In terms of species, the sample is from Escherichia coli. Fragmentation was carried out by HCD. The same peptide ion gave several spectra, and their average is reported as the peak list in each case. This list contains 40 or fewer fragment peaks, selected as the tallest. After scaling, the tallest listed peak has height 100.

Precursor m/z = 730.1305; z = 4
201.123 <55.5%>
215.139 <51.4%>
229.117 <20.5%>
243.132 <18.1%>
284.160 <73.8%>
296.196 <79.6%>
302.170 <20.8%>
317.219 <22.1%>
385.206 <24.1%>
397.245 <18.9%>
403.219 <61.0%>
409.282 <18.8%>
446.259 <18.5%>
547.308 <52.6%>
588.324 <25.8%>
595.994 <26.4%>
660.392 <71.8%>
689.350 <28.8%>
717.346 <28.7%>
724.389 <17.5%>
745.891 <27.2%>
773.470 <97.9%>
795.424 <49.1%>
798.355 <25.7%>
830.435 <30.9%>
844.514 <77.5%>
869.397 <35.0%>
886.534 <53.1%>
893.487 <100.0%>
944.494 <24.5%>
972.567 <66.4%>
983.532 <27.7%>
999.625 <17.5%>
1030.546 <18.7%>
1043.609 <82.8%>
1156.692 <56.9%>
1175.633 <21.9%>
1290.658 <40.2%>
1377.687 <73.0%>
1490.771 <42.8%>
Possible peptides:
* EVASKAN[Deamidated]DAAGDGTTTATVLAQAIITEGLK (90%)
Modified residues: deamidation on N7
Elemental formula: C123H209N33O48
Backbone bonds with an ion: 10 of 29
Protein match: Chaperonin GroEL (groEL, P0A6F5)
Order taken from the database: E1-V2, A3-V19, G28-K30
Interpreted peaks:
a2+: 201.123
IT internal: 215.139
b2+: 229.117
y3+: 317.219
y4+: 446.259
y5+: 547.308
y6+: 660.392
y7+: 773.470
b8-H2O+: 798.355
y8+: 844.514
b9-H2O+: 869.397
y9+: 972.567
y10+: 1043.609
y11+: 1156.692
b29-NH3++: 1377.687